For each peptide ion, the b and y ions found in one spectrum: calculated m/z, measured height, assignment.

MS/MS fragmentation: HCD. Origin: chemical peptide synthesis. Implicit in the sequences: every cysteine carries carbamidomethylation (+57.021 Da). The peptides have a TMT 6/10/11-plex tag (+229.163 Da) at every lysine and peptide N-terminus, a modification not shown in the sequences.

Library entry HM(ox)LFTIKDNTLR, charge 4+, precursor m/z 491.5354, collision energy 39
175.119; 38 = y1
184.118; 21 = b1(2+)
257.636; 83 = b2(2+)
288.203; 4 = y2
314.178; 21 = b3(2+)
367.229; 100 = b1
387.712; 3 = b4(2+)
389.251; 5 = y3
488.293; 33 = y6(2+)
503.294; 35 = y4
514.265; 31 = b2
544.835; 37 = y7(2+)
595.359; 93 = y8(2+)
618.321; 12 = y5
627.349; 12 = b3
668.893; 61 = y9(2+)
725.435; 12 = y10(2+)
730.920; 3 = b8(2+)

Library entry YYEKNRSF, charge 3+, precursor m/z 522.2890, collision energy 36
166.086; 63 = y1
253.118; 26 = y2
393.234; 59 = b1
409.219; 6 = y3
440.764; 33 = y5(2+)
505.285; 10 = y6(2+)
521.802; 100 = b4(2+)
523.262; 48 = y4
556.297; 57 = b2
578.824; 76 = b5(2+)
586.817; 53 = y7(2+)
685.339; 47 = b3
1009.563; 6 = y6
1156.640; 4 = b5
1172.626; 6 = y7

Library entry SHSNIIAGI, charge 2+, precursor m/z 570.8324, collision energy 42
132.102; 5 = y1
189.123; 7 = y2
260.160; 2 = y3
317.202; 4 = b1
328.172; 100 = b4(2+)
384.714; 14 = b5(2+)
454.261; 14 = b2
541.293; 8 = b3
655.336; 29 = b4
768.420; 7 = b5

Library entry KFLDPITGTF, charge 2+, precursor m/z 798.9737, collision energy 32
166.086; 14 = y1
267.134; 18 = y2
425.203; 9 = y4
530.334; 55 = b5(2+)
586.876; 100 = b6(2+)
635.340; 23 = y6
637.400; 50 = b7(2+)
665.910; 45 = b8(2+)
716.434; 41 = b9(2+)
734.497; 9 = b2
847.581; 14 = b3
962.608; 73 = b4
1172.744; 18 = b6

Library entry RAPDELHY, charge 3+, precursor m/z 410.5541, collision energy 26
182.081; 19 = y1
193.639; 1 = b1(2+)
319.140; 8 = y2
335.198; 24 = b4(2+)
387.177; 2 = y6(2+)
399.719; 75 = b5(2+)
432.224; 2 = y3
456.261; 100 = b6(2+)
524.790; 49 = b7(2+)
561.267; 3 = y4
669.388; 3 = b4
676.294; 2 = y5
773.346; 1 = y6
798.431; 10 = b5
911.515; 13 = b6